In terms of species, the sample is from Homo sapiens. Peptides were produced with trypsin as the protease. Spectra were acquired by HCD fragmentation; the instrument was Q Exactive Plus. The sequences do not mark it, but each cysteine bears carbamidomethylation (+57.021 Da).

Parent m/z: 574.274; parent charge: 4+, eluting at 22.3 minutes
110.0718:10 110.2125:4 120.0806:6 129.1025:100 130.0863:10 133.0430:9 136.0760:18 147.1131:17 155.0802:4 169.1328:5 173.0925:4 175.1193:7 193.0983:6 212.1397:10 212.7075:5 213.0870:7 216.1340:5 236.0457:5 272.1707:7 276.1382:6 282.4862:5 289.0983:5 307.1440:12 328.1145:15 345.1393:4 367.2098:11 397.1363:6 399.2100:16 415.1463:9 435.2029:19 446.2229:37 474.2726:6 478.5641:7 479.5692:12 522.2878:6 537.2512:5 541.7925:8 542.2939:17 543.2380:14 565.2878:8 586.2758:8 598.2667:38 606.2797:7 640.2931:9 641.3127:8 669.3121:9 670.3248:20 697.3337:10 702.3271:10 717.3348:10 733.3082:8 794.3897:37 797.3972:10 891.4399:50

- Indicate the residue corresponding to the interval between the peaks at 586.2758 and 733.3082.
  Between the peaks lies a gap of 147.0324, matching methionine (M) with oxidation, for which the residue mass is 147.0354.

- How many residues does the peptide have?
  Residues: 20.

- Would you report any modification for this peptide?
  The answer is yes: oxidation on M3 and oxidation on M6.

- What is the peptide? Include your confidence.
  RPM[Oxidation]GQM[Oxidation]KPDDSKPPVYGACK
Probability correct: 99%

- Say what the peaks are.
  129.1025 -> y1-H2O, 130.0863 -> y1-NH3, 133.0430 -> imm C(cam), 136.0760 -> imm Y, 147.1131 -> y1, 213.0870 -> int PD, 216.1340 -> int SK, 276.1382 -> int M[Oxidation]K, 289.0983 -> int GAC, 307.1440 -> y2, 328.1145 -> int PDD, 415.1463 -> int PDDS, 435.2029 -> y4, 446.2229 -> y8++, 478.5641 -> y13+++, 537.2512 -> b9++, 543.2380 -> int PDDSK, 586.2758 -> b5, 598.2667 -> y5, 640.2931 -> int PDDSKP, 669.3121 -> b6-CH4SO, 697.3337 -> y6, 702.3271 -> b12++, 717.3348 -> y13++, 733.3082 -> b6, 794.3897 -> y7, 891.4399 -> y8

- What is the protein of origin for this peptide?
  Fumarylacetoacetase (FAH, P16930), residues 175 to 194.